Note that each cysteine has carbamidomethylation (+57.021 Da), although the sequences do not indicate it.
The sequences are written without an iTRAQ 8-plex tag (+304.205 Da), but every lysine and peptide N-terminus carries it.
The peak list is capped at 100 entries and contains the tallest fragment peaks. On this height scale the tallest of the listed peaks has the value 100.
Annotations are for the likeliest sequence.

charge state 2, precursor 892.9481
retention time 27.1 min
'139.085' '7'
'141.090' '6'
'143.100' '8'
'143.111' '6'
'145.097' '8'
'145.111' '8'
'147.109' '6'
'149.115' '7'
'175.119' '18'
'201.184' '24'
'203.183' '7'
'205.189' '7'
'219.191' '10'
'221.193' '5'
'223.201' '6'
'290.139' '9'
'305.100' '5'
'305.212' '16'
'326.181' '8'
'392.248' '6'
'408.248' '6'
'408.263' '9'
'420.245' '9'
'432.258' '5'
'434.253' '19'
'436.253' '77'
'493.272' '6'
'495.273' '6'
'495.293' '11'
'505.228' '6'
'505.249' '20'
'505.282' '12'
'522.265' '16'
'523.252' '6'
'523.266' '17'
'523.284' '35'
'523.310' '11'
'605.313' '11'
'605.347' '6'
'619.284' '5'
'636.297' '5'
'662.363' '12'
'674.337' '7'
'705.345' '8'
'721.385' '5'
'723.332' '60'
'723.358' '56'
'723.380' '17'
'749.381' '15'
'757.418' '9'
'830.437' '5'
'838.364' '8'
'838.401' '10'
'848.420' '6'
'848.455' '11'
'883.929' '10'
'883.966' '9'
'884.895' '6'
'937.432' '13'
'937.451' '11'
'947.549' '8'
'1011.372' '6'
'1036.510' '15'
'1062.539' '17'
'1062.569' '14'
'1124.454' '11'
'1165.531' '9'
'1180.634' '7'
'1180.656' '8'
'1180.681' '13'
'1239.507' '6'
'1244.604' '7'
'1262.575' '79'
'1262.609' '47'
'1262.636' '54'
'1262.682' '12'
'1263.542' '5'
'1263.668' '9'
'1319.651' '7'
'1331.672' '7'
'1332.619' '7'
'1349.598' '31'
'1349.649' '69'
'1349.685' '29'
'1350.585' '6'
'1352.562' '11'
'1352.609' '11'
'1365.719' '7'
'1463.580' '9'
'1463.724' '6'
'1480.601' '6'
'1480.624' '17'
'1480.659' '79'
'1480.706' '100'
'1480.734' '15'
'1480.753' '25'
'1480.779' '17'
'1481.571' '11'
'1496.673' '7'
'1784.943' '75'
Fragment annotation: y1 (175.119); tag ion (305.212); a1 (408.263); b1 (436.253); a2 (495.293); y4-17 (505.249); b2-18 (505.282); y4 (522.265); b2 (523.284); y5-17 (619.284); y6-18 (705.345); a4 (721.385); y6 (723.332); b4 (749.381); b5-18 (830.437); y7 (838.364); b5 (848.455); prec-18(2+) (883.929); y8 (937.432); y9 (1036.510); b7 (1062.539); y10 (1165.531); y11-18 (1244.604); y11 (1262.609); y12-17 (1332.619); y12 (1349.649)
First choice: MSPEVVDSNPYSR
Estimated probability: 0.99
Runners-up: none in contention
Modified residues: only the fixed ones | Calculated mass: 1783.8718 Da | Matched intensity: 32% | Source protein: Ubiquitin-like modifier-activating enzyme 5 (UBA5, A0ABI8A4M2) | Residues: 43-55

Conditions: The sample is from Felis catus. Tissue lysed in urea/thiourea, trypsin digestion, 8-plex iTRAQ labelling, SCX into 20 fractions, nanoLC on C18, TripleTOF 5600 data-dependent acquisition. The enzyme used for digestion was trypsin. Recorded on TripleTOF 5600.